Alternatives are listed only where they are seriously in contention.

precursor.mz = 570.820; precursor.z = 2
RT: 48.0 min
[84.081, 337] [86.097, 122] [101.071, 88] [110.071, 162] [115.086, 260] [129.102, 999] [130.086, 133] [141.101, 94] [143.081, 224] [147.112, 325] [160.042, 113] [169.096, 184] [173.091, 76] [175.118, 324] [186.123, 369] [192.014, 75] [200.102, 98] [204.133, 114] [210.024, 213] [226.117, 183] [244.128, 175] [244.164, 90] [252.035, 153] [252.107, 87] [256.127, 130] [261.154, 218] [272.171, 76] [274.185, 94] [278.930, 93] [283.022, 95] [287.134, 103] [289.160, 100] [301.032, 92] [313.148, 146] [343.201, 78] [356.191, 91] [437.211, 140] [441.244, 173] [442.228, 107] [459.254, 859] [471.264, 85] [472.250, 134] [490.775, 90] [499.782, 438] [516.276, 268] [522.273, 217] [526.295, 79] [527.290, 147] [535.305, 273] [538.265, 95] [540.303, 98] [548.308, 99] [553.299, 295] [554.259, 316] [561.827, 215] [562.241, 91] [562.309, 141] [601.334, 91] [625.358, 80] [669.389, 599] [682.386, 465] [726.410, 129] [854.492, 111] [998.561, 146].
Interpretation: AAGSK(+57.02)PIPTNK [90%]
Molecular formula: C49H85N15O16
Intensity explained: 54%
Cleavages seen: 8 of 10
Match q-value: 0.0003
Precursor neutral mass: 1139.625 Da
Residues the ladder does not order: P6-I7, P8-T9
Ions assigned: y1 +K at 147.112; y2 +N at 261.154; y4 +PT at 459.254; y6 +PI at 669.389; y9 +GSK(+57.02) at 998.561; y9 2+ at 499.782; y10 2+ +A at 535.305; b2 +AA at 143.081; b3 +G at 200.102; b4 +S at 287.134; b5 +K(+57.02) at 472.250; b7 +PI at 682.386; y1-H2O at 129.102; y1-NH3 at 130.086; y2-NH3 at 244.128; y4-H2O at 441.244; y4-NH3 at 442.228; y9-H2O 2+ at 490.775; y10-H2O 2+ at 526.295; a2 at 115.086; p-NH3 2+ at 562.309; int. PTN at 313.148; immonium K-NH3 at 84.081; immonium L/I at 86.097

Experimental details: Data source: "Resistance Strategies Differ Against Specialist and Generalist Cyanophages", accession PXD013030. Conditions of this sample: organism: Synechococcus; treatment: cyanophage infection. Enzyme used for proteolysis: trypsin. How were the spectra acquired? On Q Exactive, using HCD.